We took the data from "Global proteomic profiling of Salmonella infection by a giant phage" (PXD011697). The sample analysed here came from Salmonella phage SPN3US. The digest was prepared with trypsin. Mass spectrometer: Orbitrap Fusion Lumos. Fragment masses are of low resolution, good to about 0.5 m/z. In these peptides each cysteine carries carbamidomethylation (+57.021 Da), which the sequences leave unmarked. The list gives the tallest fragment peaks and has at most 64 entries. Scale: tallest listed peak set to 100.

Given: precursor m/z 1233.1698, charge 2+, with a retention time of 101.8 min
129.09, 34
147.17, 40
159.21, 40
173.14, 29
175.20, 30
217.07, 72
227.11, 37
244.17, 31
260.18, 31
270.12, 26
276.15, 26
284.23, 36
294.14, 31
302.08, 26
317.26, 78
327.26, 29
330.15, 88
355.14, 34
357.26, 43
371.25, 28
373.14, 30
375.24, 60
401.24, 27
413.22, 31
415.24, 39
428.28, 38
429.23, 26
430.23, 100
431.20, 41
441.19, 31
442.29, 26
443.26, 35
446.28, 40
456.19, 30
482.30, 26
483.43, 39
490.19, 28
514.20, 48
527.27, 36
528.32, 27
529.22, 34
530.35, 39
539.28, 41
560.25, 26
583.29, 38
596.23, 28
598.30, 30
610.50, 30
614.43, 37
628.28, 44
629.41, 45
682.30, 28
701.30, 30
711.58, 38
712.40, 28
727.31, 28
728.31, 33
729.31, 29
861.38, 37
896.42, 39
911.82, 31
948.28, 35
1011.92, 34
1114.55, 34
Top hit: SEIIAETGAGQ[Deamidated]HGVASALASALLGLK [possible]; or SEIIAETGAGQHGVASALASALLGLK selected as M+1 [unlikely]
A deamidated peptide is hard to tell from a heavier isotope of the unmodified one.
Neutral mass: 2464.325 Da
Peaks accounted for for the first candidate: y1 at 147.17, y2 at 260.18, y3 at 317.26, y4 at 430.23, y6 at 614.43, y7 at 701.30, y12 at 1114.55, y19++ at 861.38, b2 at 217.07, b3 at 330.15, b4 at 443.26, b5 at 514.20, y1-H2O at 129.09, a3 at 302.08